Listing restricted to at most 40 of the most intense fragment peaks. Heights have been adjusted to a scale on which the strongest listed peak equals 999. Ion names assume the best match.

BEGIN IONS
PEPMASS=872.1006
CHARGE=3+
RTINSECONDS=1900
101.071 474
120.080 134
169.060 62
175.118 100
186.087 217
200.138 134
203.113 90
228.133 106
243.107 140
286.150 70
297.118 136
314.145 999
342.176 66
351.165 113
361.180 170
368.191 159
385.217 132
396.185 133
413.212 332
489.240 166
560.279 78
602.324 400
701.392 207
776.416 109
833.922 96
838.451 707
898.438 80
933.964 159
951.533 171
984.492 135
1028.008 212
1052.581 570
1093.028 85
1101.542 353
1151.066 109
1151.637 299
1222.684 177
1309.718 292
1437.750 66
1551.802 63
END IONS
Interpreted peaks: [(101.071, "Q immonium"), (120.080, "F immonium"), (169.060, "b2-NH3"), (175.118, "y1"), (186.087, "b2"), (200.138, "internal-QV-CO"), (228.133, "internal-QV"), (243.107, "internal-NQ"), (286.150, "a3"), (297.118, "b3-NH3"), (314.145, "b3"), (342.176, "internal-NQV"), (361.180, "y3"), (385.217, "a4"), (396.185, "b4-NH3"), (413.212, "b4"), (489.240, "y4"), (560.279, "b5"), (602.324, "y5"), (701.392, "y6"), (776.416, "y14^2"), (833.922, "y15^2"), (838.451, "y7"), (898.438, "y16^2"), (933.964, "y17^2"), (951.533, "y8"), (984.492, "y18^2"), (1028.008, "y19^2"), (1052.581, "y9"), (1093.028, "y20-NH3^2"), (1101.542, "y20^2"), (1151.066, "y21^2"), (1151.637, "y10"), (1222.684, "y11"), (1309.718, "y12"), (1551.802, "y14")]
Sequence: ANQVFSTAEDNQSAVTIHVLQGER - 99%
Calculated mass: 2613.2783 Da | Precursor error: +0.6 ppm | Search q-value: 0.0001 | Protein match: Chaperone protein DnaK (dnaK, O34241) | Protein positions: 421-444

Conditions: The sample analysed here came from Vibrio cholerae O1 biovar El Tor str. N16961. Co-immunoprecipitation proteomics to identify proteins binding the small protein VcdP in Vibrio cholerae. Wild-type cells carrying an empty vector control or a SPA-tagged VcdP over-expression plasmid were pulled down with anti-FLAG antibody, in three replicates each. Sample conditions: material: cell lysate immunoprecipitate; genotype: wild type with SPA-tagged vcdP over-expression plasmid; treatment: anti-FLAG pull-down; medium: LB; time: mid-log phase. enzyme=trypsin. Fragment spectra were generated by HCD and measured on Q Exactive Plus.